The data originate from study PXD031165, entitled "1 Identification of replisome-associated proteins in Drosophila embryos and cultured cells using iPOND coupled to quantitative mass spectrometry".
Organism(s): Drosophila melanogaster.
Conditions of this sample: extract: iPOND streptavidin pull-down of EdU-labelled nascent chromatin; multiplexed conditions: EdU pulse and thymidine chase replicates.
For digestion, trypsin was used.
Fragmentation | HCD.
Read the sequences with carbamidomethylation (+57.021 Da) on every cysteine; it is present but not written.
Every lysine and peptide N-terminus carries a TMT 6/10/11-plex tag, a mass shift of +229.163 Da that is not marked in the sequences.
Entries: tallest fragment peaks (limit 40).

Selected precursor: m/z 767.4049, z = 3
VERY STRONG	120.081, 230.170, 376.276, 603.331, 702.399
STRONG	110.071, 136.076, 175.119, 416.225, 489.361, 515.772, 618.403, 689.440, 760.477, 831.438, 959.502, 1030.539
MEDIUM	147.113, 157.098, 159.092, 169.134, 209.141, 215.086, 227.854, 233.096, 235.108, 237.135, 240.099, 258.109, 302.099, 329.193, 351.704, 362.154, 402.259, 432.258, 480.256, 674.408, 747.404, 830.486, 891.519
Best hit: SATNVEQAFMTMAAEIK
Estimated confidence: confident
Modified residues: only the fixed ones
Formula: C94[13C]8H168N22[15N]2O31S2
Calculated mass: 2299.1958 Da
Error: -1.3 ppm
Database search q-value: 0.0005
From protein: FI01544p (Rab1, O18332)
Residues: 157-173
Order not shown by the fragments: S1-N4, F9-T11
What each peak is: imm F (120.08); internal MT-H2O (215.09); intact tag (230.17); internal MT (233.10); internal EQ-H2O (240.10); internal EQ (258.11); y1 (376.28); y2 (489.36); b4 (603.33); y3 (618.40); a5 (674.41); y4 (689.44); b5 (702.40); y5 (760.48); b6 (831.44); y6 (891.52); b7 (959.50); b8 (1030.54)